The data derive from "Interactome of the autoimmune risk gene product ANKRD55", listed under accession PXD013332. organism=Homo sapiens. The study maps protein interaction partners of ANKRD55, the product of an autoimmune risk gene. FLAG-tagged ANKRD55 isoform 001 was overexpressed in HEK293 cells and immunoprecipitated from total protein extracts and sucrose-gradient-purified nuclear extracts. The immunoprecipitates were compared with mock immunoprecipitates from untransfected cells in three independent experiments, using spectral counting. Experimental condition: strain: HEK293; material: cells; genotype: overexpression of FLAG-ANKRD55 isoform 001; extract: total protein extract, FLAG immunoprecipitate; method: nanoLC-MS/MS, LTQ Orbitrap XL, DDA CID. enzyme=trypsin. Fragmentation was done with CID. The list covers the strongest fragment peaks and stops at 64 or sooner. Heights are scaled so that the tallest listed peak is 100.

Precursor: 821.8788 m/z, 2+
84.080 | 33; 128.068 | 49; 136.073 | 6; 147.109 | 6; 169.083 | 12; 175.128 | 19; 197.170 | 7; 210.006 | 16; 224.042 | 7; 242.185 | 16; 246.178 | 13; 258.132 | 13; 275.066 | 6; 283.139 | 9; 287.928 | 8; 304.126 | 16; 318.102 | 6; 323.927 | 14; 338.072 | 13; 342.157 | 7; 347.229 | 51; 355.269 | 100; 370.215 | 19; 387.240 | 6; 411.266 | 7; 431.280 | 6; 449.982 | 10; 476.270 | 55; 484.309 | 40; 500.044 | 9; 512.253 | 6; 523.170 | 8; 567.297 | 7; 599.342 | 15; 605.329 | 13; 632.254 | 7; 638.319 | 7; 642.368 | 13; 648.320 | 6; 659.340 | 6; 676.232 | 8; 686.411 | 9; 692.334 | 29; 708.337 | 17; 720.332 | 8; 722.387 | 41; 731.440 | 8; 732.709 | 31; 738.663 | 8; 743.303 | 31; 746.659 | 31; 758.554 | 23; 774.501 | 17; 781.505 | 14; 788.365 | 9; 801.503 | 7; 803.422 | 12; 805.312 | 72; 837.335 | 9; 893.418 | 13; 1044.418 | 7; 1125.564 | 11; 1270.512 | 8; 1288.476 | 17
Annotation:
immonium K-17 84.080
b2 242.185
y2 246.178
y3 347.229
b3 355.269
y4 476.270
b4 484.309
b5 599.342
y6 692.334
y7-18 788.365
y8 893.418
y9 1044.418
y11 1288.476
Call: KIIEDC(triox)SNSEETVK - 0.90
Modifications: trioxidation on C6 | Molecular formula: C65H111N17O30S | Error: +1.6 ppm | Share of listed intensity explained: 36% | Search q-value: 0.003 | Source protein: Ubiquitin carboxyl-terminal hydrolase 9X (USP9X, Q93008) | Position in protein: 2288-2301 | Observed mass: 1641.743 Da | Order not shown by the fragments: K1-I2, S7-N8, S9-E10, V13-K14